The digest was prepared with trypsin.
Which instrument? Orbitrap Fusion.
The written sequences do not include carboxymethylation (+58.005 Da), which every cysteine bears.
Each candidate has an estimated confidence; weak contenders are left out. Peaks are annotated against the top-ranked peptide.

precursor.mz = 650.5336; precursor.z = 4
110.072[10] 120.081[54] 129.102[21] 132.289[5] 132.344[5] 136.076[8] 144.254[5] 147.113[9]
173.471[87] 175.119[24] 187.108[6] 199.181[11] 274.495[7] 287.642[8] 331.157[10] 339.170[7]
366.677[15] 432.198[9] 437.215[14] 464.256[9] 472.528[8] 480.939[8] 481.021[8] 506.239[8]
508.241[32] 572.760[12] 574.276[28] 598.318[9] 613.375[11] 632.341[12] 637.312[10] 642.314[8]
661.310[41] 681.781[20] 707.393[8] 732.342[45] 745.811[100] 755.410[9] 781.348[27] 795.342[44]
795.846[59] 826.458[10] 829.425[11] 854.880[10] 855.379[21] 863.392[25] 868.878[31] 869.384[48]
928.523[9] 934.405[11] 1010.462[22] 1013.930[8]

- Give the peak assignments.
  y1 = 175.119 | y3 = 437.215 | y4 = 574.276 | y4++ = 287.642 | y5 = 661.310 | y5++ = 331.157 | y6 = 732.342 | y6++ = 366.677 | y7 = 863.392 | y7++ = 432.198 | y8 = 1010.462 | b8++ = 508.241 | b9++ = 572.760 | b11++ = 681.781 | b13++ = 745.811 | b14++ = 795.342 | b15++ = 868.878 | b16++ = 934.405 | H immonium = 110.072 | F immonium = 120.081 | b14++ 13C = 795.846 | b15++ 13C = 869.384

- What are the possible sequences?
  LRRECPSDECGAGVFMASHFDR, probability 99%

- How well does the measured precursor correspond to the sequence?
  Theoretical m/z = 650.5335, thus error = +0.1 ppm.